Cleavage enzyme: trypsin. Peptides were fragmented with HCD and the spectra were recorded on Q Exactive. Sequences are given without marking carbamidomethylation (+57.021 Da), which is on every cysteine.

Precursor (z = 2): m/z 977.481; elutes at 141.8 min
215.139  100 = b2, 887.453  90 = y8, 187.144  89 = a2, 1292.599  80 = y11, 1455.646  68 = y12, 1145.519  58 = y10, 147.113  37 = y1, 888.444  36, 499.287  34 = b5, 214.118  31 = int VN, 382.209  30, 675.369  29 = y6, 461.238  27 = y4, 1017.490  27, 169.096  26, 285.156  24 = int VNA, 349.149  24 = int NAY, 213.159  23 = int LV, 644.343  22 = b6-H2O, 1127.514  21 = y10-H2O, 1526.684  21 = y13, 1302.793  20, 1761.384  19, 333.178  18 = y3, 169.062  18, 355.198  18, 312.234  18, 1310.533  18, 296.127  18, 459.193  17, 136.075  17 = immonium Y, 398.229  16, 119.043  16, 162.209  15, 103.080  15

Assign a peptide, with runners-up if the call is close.
TLVNAYFEEPDTIQGEK
Match probability: 99%

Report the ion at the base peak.
The peak at m/z 215.139 is b2: the first 2 residues (TL), charge 1+.

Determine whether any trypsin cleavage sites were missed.
There are none.

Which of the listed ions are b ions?
b2 and b5.